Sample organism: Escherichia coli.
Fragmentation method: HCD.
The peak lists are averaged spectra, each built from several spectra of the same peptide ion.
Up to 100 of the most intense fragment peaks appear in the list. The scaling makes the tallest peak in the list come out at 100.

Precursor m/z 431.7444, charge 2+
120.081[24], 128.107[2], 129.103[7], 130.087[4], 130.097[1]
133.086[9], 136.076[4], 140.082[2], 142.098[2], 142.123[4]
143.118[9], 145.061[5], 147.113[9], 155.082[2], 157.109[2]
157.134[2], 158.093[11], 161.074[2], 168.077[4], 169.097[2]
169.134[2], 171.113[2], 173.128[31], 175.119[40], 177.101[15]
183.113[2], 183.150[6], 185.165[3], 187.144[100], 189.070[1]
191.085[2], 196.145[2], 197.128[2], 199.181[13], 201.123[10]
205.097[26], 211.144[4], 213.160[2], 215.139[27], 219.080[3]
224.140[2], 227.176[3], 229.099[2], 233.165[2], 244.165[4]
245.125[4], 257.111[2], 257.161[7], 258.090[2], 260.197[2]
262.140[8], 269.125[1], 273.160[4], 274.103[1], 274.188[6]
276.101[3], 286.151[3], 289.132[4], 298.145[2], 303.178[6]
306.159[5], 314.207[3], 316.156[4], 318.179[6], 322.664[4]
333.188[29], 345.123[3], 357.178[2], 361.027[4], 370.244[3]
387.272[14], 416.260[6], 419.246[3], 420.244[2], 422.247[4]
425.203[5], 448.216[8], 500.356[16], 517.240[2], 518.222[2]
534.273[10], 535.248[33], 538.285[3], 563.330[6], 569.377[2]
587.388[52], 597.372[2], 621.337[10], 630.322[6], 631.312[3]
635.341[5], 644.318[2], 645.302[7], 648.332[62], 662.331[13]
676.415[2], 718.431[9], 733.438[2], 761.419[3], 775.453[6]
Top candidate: SGMSILVR
Reliability: tentative
Competing matches: SGMSLIVR (tentative)
Annotated peaks (top candidate): 175.119 y1 +R | 274.188 y2 +V | 387.272 y3 +L | 500.356 y4 +I | 587.388 y5 +S | 718.431 y6 +M | 775.453 y7 +G | 145.061 b2 +SG | 276.101 b3 +M | 157.109 y1-H2O | 158.093 y1-NH3 | 257.161 y2-NH3 | 370.244 y3-NH3 | 569.377 y5-H2O | 258.090 b3-H2O | 345.123 b4-H2O | 314.207 SIL internal